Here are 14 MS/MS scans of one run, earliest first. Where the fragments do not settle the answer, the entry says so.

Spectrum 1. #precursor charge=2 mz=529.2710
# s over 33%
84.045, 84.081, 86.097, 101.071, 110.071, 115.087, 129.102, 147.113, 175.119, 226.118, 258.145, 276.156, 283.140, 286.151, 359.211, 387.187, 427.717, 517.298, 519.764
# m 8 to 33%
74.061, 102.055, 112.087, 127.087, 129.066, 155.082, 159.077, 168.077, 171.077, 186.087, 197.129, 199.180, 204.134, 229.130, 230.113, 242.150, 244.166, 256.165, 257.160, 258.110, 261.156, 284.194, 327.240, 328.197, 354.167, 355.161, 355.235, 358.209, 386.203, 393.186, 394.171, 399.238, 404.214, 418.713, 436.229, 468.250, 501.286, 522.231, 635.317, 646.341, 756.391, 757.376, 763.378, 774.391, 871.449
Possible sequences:
#1 QGPQELQEK via the M+1 peak, 99%
Fragment ions:
y1 +K 147.113
y2 +E 276.156
y3 +Q 404.214
y4 +L 517.298
y5 +E 646.341
y7 +PQ 871.449
y7^2 436.229
b2 +QG 186.087
b3 +P 283.140
y1-H2O 129.102
y2-H2O 258.145
y3-H2O 386.203
y3-NH3 387.187
y6-H2O 756.391
y6-NH3 757.376
y7-NH3^2 427.717
b2-H2O 168.077
b4-H2O 393.186
b4-NH3 394.171
b5-H2O 522.231
b6-H2O 635.317
b7-H2O 763.378
a1 101.071
precursor-H2O^2 519.764
internal GP-CO 127.087
internal GP 155.082
internal PQ 226.118
internal QE-CO 230.113
internal LQ 242.150
internal QE 258.110
internal PQE 355.161
imm. E-H2O 84.045
imm. K-NH3 84.081
imm. L/I 86.097
imm. E 102.055

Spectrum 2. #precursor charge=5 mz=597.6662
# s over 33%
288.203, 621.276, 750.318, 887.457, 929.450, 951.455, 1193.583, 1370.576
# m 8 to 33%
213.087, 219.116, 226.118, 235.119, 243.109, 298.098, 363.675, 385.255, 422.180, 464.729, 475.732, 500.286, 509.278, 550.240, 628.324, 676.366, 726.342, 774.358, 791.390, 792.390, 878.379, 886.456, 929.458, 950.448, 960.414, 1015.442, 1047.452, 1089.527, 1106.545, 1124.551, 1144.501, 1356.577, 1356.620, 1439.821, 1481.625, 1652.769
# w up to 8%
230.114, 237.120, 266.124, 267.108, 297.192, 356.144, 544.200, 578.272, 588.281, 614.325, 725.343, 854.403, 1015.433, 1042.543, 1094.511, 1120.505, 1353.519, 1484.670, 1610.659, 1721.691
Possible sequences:
#1 M(ox)VHC(cam)PIHTQVHQEPEEHQEAQC(cam)SR via the M+1 peak, 90%
Fragment ions:
y3 +C(cam)SR 422.180
y4 +Q 550.240
y5 +A 621.276
y6 +E 750.318
y7 +Q 878.379
y8 +H 1015.433
y11 +PEE 1370.576
b4 544.200
b9 1120.505
b11 +VH 1356.620
b12 +Q 1484.670
y4-NH3^2 267.108
y13-NH3 1610.659
a2 219.116
internal EPE 356.144

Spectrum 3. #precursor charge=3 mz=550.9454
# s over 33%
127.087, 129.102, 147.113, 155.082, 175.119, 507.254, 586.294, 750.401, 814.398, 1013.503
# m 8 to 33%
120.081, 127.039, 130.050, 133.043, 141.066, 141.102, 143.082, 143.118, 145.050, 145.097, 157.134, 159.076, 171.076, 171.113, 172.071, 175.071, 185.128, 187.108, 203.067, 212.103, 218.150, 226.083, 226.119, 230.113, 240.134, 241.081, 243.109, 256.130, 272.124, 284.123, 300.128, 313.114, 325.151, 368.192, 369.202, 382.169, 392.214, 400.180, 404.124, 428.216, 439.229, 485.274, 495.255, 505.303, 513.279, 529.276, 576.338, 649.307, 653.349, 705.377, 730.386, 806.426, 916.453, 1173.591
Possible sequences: no confident match

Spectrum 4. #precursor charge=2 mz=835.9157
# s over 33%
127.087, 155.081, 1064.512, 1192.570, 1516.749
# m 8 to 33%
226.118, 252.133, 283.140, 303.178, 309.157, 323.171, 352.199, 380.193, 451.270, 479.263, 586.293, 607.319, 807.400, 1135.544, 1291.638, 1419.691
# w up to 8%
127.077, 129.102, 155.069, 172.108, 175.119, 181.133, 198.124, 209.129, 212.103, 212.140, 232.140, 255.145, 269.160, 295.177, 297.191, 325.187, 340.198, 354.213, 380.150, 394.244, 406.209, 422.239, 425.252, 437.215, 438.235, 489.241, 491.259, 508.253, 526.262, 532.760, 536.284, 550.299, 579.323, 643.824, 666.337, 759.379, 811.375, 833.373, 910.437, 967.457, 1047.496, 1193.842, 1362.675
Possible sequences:
#1 GPPGAVGAPGVN(-nh3)GAPGEAGR, 70%
#2 anything else, 30%
Fragment ions:
y1 +R 175.119
y2 +G 232.140
y3 +A 303.178
y5 +GE 489.241
y6 +P 586.293
y9 +N(-nh3)GA 811.375
y10 +V 910.437
y11 +G 967.457
y12 +P 1064.512
y12^2 532.760
y13 +A 1135.544
y14 +G 1192.570
y15 +V 1291.638
y16 +A 1362.675
y17 +G 1419.691
y18 +P 1516.749
y19^2 +P 807.400
b2 +GP 155.081
b3 +P 252.133
b4 +G 309.157
b5 +A 380.193
b6 +V 479.263
b7 +G 536.284
b8 +A 607.319
y12-NH3 1047.496
a2 127.087
a5 352.199
a8 579.323
internal PGA 226.118
internal GAPG 283.140
internal PPGA 323.171
internal PGAV 325.187
internal PPGAV 422.239

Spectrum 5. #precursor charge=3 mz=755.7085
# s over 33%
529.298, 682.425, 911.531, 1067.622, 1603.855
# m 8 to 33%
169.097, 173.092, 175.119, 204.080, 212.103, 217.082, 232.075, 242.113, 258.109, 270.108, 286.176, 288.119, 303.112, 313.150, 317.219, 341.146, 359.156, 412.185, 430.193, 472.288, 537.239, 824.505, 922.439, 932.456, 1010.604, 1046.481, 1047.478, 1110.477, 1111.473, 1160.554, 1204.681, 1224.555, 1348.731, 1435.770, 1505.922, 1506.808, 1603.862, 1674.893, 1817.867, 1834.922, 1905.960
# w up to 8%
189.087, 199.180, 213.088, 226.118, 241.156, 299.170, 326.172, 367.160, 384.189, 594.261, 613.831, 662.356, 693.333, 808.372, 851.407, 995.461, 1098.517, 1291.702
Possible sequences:
#1 AADTAC(cam)APASGSHGVSAAPLPLSR via the M+1 peak, 99%
Fragment ions:
y1 +R 175.119
y4 +PLS 472.288
y6 +PL 682.425
y8 +AA 824.505
y9 +S 911.531
y10 +V 1010.604
y11 +G 1067.622
y12 +H 1204.681
y13 +S 1291.702
y14 +G 1348.731
y15 +S 1435.770
y16 +A 1506.808
y17 +P 1603.855
y18 +A 1674.893
y19 +C(cam) 1834.922
y20 +A 1905.960
b3 +AAD 258.109
b4 +T 359.156
b5 +A 430.193
b4-H2O 341.146
b5-H2O 412.185
internal AP 169.097
internal TA 173.092
internal DT-CO 189.087
internal AC(cam)-CO 204.080
internal DT 217.082
internal AC(cam) 232.075
internal ADT-H2O 270.108
internal ADT 288.119
internal AC(cam)A 303.112
internal PASG 313.150
internal PASGSH 537.239

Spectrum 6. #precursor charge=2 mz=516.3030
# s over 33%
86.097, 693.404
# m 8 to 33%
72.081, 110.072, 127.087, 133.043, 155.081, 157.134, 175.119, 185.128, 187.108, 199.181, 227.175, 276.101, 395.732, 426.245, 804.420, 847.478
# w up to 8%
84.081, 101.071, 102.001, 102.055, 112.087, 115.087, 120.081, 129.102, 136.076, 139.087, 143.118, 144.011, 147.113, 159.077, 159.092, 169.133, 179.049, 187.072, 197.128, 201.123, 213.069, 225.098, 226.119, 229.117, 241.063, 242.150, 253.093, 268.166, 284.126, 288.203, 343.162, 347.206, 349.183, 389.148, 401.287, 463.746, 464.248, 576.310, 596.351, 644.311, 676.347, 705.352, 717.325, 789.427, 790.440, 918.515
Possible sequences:
#1 LAGPPGIPGPR, 99%
Fragment ions:
y1 +R 175.119
y4 +PGP 426.245
y6 +GI 596.351
y7 +P 693.404
y7^2 347.206
y8^2 +P 395.732
y9 +G 847.478
y10 +A 918.515
b2 +LA 185.128
b3 +G 242.150
a2 157.134
internal GP-CO 127.087
internal GP 155.081
internal AGP 226.119
internal PGI 268.166
imm. L/I 86.097
imm. R-NH3 112.087

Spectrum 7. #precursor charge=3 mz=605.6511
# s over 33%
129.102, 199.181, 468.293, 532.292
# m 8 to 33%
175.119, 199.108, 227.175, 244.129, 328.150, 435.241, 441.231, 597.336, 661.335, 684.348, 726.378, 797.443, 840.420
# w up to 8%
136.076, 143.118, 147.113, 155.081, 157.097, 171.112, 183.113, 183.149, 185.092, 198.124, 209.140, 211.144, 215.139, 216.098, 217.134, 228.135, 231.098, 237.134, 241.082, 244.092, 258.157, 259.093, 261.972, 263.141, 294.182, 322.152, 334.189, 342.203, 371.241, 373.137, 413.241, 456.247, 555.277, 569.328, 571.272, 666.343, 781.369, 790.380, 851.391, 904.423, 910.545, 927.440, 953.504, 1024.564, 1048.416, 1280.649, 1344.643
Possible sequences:
#1 LLDKPTELNEEPLM(ox)R via the M+1 peak, 99%
Fragment ions:
y1 +R 175.119
y2 +M(ox) 322.152
y3 +L 435.241
y4 +P 532.292
y5 +E 661.335
y6 +E 790.380
y7 +N 904.423
y11 1344.643
b2 +LL 227.175
b3 +D 342.203
b7 797.443
b9 +LN 1024.564
y2-CH4SO 258.157
y3-CH4SO 371.241
y4-CH4SO 468.293
y5-CH4SO 597.336
y6-CH4SO 726.378
y7-CH4SO 840.420
y8-CH4SO 953.504
y11-CH4SO 1280.649
a2 199.181
internal PTE 328.150
internal NEE 373.137
internal KPTE 456.247
internal PTELN 555.277

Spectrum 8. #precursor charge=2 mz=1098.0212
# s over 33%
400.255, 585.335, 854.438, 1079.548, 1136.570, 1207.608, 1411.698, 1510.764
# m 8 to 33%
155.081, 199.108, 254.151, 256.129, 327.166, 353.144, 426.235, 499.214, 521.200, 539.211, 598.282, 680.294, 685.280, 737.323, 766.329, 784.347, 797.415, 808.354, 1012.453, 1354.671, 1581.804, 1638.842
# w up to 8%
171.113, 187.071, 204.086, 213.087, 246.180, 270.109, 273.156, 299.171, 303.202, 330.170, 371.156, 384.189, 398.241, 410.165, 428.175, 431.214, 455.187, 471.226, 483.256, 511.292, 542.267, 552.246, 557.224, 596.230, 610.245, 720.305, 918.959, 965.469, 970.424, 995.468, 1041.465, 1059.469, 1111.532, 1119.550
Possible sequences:
#1 GEN(deam)GPTGAVGFAGPQGPDGQPGVK, 95%
Fragment ions:
y2 +VK 246.180
y3 +G 303.202
y4 +P 400.255
y6 +GQ 585.335
y8 +PD 797.415
y9 +G 854.438
y11 +PQ 1079.548
y12 +G 1136.570
y13 +A 1207.608
y14 +F 1354.671
y15 +G 1411.698
y16 +V 1510.764
y17 +A 1581.804
y20^2 +PTG 918.959
b2 +GE 187.071
b6 557.224
b8 +GA 685.280
b9 +V 784.347
b12 +GFA 1059.469
y5-NH3 511.292
y10-NH3 965.469
y12-NH3 1119.550
b6-H2O 539.211
b7-H2O 596.230
b9-H2O 766.329
b11-H2O 970.424
b12-H2O 1041.465
internal GP 155.081
internal AV 171.113
internal PT 199.108
internal PD 213.087
internal PGV 254.151
internal GPT 256.129
internal N(deam)GP 270.109
internal PTGA 327.166
internal N(deam)GPT 371.156
internal PTGAV 426.235
internal PTGAVG 483.256

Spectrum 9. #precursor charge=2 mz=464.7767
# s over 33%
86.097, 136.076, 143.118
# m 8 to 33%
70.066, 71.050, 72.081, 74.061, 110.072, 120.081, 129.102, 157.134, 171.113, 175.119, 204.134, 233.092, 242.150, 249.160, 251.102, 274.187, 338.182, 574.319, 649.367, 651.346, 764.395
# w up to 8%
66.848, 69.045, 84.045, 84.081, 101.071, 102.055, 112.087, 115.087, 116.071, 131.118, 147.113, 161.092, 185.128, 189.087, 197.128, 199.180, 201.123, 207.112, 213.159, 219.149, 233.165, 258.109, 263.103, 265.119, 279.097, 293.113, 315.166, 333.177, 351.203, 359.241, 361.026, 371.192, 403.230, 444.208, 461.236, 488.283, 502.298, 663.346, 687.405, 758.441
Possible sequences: none found

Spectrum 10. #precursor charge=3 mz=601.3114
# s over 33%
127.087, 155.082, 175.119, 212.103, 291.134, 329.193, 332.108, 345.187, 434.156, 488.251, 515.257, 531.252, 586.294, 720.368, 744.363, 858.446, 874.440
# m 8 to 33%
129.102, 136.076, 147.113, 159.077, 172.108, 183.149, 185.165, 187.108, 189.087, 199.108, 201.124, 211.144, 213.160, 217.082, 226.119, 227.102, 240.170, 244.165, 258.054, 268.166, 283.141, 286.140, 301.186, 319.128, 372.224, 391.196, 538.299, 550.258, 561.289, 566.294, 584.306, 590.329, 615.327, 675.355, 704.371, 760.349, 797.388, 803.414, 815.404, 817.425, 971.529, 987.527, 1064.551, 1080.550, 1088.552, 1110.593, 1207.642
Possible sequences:
#1 GPP(ox)GPQGLPGLAGTAGEPGR, 55%
#2 GPPGPQGLP(ox)GLAGTAGEPGR, 15%
#3 anything else, 30%
Fragment ions (top candidate):
y1 +R 175.119
y3 +PG 329.193
y5 +GE 515.257
y6 +A 586.294
y8 +GT 744.363
y9 +A 815.404
b2 +GP 155.082
b6 550.258
b8 +GL 720.368
b9 +P 817.425
b10 +G 874.440
b11 +L 987.527
y9-H2O 797.388
y12-H2O 1064.551
a2 127.087
internal GLP 268.166
internal GPQ 283.141
internal P(ox)GPQGL 566.294

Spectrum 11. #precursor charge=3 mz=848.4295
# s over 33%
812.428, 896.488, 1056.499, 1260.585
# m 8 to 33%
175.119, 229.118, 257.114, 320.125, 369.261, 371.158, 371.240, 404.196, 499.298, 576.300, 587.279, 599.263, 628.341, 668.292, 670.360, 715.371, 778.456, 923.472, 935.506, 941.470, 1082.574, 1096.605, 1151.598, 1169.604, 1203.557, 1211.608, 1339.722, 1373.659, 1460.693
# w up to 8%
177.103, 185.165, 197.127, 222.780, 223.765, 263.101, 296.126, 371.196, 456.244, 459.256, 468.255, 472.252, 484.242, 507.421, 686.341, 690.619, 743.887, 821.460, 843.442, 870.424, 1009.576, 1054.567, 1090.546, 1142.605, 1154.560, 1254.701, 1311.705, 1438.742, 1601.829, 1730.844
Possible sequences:
#1 VLRPPGGGSNFSLGFDEPSEQPVR via the M+1 peak, 99%
Fragment ions:
y1 +R 175.119
y3 +PV 371.240
y4 +Q 499.298
y5 +E 628.341
y6 +S 715.371
y7 +P 812.428
y8 +E 941.470
y9 +D 1056.499
y10 +F 1203.557
y11 +G 1260.585
y12 +L 1373.659
y13 +S 1460.693
b3 +VLR 369.261
b9 821.460
b10 +N 935.506
b10^2 468.255
b11 +F 1082.574
b12 +S 1169.604
b14 +LG 1339.722
b14^2 670.360
b15^2 +F 743.887
b16 +D 1601.829
b17 +E 1730.844
b10-H2O^2 459.256
b12-H2O 1151.598
b12-H2O^2 576.300
a2 185.165
internal PV 197.127
internal FD 263.101
internal GFD 320.125

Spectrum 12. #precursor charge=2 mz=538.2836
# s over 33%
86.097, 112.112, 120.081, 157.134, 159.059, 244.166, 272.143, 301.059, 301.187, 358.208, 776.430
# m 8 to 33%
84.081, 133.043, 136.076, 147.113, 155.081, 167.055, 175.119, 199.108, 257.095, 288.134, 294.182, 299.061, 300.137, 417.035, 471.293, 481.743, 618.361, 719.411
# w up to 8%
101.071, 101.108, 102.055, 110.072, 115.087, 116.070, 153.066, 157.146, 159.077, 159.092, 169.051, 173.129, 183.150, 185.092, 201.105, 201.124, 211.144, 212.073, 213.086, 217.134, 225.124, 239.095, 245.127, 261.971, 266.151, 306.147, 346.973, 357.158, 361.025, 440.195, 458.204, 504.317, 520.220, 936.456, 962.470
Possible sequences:
#1 (+26)-LC(cam)GTFLGGPK, 90%
Fragment ions:
y1 +K 147.113
y2 +P 244.166
y3 +G 301.187
y4 +G 358.208
y5 +L 471.293
y6 +F 618.361
y7 +T 719.411
y8 +G 776.430
y9 +C(cam) 936.456
b2 +(+26)-LC(cam) 300.137
b3 +G 357.158
b4 +T 458.204
b4-H2O 440.195
a1 112.112
a2 272.143
internal GP 155.081
internal GT 159.077
internal GTF-H2O 288.134
internal GTF 306.147
imm. K-NH3 84.081
imm. L/I 86.097
imm. K 101.108
imm. F 120.081
imm. C(cam) 133.043

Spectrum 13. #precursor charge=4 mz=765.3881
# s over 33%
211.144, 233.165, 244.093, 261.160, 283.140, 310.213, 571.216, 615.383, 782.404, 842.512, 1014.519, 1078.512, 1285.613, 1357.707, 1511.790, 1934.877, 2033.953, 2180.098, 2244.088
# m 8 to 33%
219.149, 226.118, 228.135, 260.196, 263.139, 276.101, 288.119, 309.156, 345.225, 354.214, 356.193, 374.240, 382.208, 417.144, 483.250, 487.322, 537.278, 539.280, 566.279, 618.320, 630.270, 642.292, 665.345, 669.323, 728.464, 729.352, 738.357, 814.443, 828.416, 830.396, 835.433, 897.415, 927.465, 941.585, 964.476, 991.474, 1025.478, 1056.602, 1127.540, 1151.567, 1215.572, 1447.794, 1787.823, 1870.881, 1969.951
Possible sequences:
#1 IFVGNSPVPIVFENTDLHSYVVM(ox)NHGR via the M+1 peak, 99%
Fragment ions:
y4 483.250
y5 +M(ox) 630.270
y6 +V 729.352
y7 +V 828.416
y8 +Y 991.474
y9 +S 1078.512
y10 +H 1215.572
y15 1787.823
y16 +F 1934.877
y17 +V 2033.953
y19 +PI 2244.088
b2 +IF 261.160
b6 618.320
b8 +PV 814.443
y5-CH4SO 566.279
y6-CH4SO 665.345
y9-CH4SO 1014.519
y10-CH4SO 1151.567
y16-CH4SO 1870.881
y17-CH4SO 1969.951
y19-CH4SO 2180.098
a2 233.165
internal VPI 310.213

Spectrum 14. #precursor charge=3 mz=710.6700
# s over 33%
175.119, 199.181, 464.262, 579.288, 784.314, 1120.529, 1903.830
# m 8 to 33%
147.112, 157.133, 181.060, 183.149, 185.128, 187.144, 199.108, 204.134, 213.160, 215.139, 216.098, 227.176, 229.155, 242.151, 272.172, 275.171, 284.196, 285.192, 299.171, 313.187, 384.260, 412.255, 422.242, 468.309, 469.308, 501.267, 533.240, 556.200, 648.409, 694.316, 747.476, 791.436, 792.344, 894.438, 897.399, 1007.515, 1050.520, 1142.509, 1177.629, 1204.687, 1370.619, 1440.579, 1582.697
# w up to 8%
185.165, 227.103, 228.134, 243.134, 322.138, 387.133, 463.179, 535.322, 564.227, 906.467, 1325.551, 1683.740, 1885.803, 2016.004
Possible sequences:
#1 IIGYTPDLDPETVDDAFAR and a sodium ion in place of a proton (+21.982 Da), position not fixed by the fragments, 90%
Fragment ions:
y1 +R 175.119
y4 +AFA 464.262
y5 +D 579.288
y6 +D 694.316
y8 +TV 894.438
y10 +PE 1120.529
y12 +LD(na) 1370.619
y14 +PD 1582.697
y15 +T 1683.740
y17 +GY 1903.830
b2 +II 227.176
b3 +G 284.196
a2 199.181
internal TP 199.108
internal PE 227.103
internal GYT 322.138
internal PDLD(na) 463.179

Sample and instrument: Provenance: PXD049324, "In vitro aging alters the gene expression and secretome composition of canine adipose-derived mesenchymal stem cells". The sample analysed here came from Canis lupus familiaris. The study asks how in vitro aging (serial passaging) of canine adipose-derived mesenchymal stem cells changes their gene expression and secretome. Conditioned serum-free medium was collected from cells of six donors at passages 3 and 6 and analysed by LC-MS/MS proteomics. 48 h serum-free DMEM conditioned medium; TCA/deoxycholate precipitation, DTT/IAA, trypsin digestion; EASY-nLC 1200 C18 2 h gradient; Q Exactive Plus DDA top-12. Conditions of this sample: strain: adipose-derived mesenchymal stem cells; material: secretome (conditioned culture medium); health: healthy donor; medium: serum-free DMEM low glucose, 48 h; extract: TCA/deoxycholate protein precipitation, trypsin digest. Protease used: trypsin. MS used: Q Exactive Plus.